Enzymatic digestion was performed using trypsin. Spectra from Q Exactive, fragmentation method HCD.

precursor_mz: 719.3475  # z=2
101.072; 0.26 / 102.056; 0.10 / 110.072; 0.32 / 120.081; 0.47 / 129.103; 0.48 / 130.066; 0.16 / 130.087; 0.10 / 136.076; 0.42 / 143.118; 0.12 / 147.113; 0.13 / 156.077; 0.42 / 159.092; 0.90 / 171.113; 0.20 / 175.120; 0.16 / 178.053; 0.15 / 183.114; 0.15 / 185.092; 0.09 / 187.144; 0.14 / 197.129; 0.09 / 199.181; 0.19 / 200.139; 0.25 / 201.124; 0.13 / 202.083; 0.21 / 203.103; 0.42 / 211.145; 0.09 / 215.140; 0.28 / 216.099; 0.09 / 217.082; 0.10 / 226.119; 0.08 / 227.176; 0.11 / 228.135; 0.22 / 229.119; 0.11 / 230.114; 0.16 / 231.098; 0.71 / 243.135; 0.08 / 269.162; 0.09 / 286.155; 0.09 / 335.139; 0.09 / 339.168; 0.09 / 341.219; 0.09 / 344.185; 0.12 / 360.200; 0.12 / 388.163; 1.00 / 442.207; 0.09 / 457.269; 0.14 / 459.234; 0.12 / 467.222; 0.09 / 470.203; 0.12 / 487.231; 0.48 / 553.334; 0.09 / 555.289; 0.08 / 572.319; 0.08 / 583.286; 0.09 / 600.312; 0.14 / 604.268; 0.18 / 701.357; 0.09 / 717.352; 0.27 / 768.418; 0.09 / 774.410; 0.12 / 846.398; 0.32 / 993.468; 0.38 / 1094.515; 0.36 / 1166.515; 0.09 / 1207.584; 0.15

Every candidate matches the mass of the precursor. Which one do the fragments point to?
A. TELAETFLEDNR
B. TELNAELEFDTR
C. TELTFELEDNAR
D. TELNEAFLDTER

The answer is C, TELTFELEDNAR. Count of matched b and y ions: 5 for A, 5 for B, 10 for C and 5 for D.

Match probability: 0.99
Fragment assignments: {"102.056": "Imm-E", "120.081": "Imm-F", "175.120": "y1+", "203.103": "a2+", "231.098": "b2+", "344.185": "b3+", "360.200": "y3+", "604.268": "y5+", "717.352": "y6+", "846.398": "y7+", "993.468": "y8+", "1094.515": "y9+", "1207.584": "y10+"}